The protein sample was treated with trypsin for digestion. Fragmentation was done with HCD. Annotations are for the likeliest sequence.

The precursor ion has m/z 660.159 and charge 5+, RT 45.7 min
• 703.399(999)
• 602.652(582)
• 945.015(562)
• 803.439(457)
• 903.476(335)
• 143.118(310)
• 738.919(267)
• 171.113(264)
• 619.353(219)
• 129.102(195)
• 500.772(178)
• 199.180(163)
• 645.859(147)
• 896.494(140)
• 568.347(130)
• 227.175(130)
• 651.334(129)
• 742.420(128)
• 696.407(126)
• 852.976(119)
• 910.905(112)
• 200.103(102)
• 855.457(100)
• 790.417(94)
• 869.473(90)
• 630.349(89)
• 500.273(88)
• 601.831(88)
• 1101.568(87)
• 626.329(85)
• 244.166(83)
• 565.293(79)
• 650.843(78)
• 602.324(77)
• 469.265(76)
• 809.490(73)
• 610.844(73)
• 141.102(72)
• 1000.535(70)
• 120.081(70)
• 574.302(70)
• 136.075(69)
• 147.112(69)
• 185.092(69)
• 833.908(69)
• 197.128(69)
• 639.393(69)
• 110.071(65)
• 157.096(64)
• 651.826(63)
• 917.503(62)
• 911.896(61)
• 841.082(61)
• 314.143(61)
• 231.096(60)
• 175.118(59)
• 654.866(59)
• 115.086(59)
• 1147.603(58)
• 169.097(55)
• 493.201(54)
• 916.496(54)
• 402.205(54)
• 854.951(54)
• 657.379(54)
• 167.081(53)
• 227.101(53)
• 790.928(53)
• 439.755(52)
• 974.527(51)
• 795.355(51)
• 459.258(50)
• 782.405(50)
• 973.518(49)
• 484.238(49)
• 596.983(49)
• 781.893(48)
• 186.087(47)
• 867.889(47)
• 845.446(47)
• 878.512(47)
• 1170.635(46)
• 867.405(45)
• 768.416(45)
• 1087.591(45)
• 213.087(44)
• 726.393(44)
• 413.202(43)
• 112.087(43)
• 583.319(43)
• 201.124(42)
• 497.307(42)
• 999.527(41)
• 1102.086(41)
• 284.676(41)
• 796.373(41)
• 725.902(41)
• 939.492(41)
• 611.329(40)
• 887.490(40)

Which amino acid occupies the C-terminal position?
R, that is, arginine.

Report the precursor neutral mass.
3295.759 Da; that is (m/z − 1.00728) times 5.

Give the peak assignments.
y1 at 175.118, y8 at 887.490, y11++ at 619.353, y12++ at 654.866, y13++ at 703.399, y13+++ at 469.265, y14++ at 738.919, y15++ at 803.439, y16++ at 852.976, y17++ at 896.494, y18++ at 945.015, y18+++ at 630.349, y22++ at 1101.568, y30+++ at 1000.535, b2 at 227.175, b5 at 497.307, b6 at 568.347, b7 at 696.407, b8 at 809.490, y4-NH3 at 500.273, y8-H2O at 869.473, y11-NH3++ at 610.844, y12-H2O++ at 645.859, b9-H2O at 878.512, a2 at 199.180, internal AP-CO at 141.102, internal PS-CO at 157.096, internal PS-H2O at 167.081, internal AP at 169.097, internal PS at 185.092, internal QG at 186.087, internal AQ at 200.103, internal LS at 201.124, internal PSVE at 413.202, internal PSVEA at 484.238, immonium R-NH3 at 112.087

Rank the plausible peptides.
ILAAQAQLSAQGGAQPSVEAPAPPRPTATQLTR
ID confidence: very strong

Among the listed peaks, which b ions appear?
b2, b5, b6, b7 and b8.

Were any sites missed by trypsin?
None.